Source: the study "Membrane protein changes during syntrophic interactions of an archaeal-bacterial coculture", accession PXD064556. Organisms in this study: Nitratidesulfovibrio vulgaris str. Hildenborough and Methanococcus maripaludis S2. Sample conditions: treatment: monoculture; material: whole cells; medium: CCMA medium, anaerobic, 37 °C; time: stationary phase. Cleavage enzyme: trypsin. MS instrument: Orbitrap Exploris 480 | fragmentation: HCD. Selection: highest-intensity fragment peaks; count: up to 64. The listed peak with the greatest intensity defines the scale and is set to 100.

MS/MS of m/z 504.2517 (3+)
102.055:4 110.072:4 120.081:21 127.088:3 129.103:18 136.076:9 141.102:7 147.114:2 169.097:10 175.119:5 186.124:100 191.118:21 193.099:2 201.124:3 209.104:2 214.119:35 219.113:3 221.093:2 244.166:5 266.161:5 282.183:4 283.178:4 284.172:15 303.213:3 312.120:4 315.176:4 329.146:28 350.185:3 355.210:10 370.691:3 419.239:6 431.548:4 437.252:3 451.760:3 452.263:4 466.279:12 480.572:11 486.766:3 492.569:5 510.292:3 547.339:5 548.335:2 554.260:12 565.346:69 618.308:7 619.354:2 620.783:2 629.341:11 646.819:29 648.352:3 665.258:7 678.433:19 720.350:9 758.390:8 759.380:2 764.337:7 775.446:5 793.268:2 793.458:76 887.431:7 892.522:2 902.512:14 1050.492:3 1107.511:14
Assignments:
175.119: y1 +R
303.213: y2 +K
466.279: y3 +Y
629.341: y4 +Y
315.176: y4^2
758.390: y5 +E
887.431: y6 +E
1050.492: y7 +Y
1107.511: y8 +G
554.260: y8^2
618.308: y9^2 +K
646.819: y10^2 +G
431.548: y10^3
720.350: y11^2 +F
480.572: y11^3
219.113: b2 +AF
370.691: y5-H2O^2
191.118: a2
102.055: imm E
120.081: imm F
136.076: imm Y
Possible identities:
  AFGKGYEEYYKR: 99%
Modifications: none
Molecular formula: C71H99N17O20
Theoretical neutral mass: 1509.7252 Da
Mass error: +5.3 ppm
Share of listed intensity explained: 28%
Cleavages seen: 11 of 11
Protein match: H(2)/formate:CoB-CoM heterodisulfide,ferredoxin reductase subunit A (hdrA, Q6LWL2)
Protein positions: 432-443
Observed mass: 1509.733 Da
Another precursor seems to contribute: NVDIPIAHK, charge 2, m/z 503.79; its peaks: y1 147.114, b2 214.119, y2 284.172, b3 329.146, y3 355.210, y5 565.346, y6 678.433, y7 793.458, y8 892.522